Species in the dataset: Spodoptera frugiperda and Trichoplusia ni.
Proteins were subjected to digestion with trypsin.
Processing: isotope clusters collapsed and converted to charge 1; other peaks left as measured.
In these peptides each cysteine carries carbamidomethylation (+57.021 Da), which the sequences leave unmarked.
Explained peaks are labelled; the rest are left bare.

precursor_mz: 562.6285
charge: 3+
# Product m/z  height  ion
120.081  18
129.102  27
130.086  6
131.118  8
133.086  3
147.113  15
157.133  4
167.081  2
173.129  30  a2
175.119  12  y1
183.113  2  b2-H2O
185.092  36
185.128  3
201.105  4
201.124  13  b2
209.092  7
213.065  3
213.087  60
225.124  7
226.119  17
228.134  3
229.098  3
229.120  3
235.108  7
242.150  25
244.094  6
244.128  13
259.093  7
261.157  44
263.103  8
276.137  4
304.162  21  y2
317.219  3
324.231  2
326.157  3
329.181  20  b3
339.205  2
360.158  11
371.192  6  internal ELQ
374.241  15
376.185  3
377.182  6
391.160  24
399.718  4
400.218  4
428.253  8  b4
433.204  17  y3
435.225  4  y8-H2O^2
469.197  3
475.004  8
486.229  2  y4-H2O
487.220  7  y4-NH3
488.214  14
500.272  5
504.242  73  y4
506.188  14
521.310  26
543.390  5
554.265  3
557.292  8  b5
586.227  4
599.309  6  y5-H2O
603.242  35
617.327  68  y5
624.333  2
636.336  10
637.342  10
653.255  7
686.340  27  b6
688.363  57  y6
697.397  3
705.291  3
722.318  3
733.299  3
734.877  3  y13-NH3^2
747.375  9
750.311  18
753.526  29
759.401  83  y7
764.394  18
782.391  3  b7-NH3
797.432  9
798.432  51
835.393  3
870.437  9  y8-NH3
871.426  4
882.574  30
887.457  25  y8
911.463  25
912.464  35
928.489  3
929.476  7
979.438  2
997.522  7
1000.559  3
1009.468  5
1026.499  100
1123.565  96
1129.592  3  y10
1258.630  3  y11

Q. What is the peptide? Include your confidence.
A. SLQVEELQAALAEER (secure, 99%)

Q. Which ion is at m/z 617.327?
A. The ion y5 gives the peak at m/z 617.327; it corresponds to the last 5 residues (LAEER), charge 1+.

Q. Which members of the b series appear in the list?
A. b2, b3, b4, b5 and b6.

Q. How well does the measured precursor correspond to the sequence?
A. The calculated value is m/z 562.6283, and the resulting error is +0.3 ppm.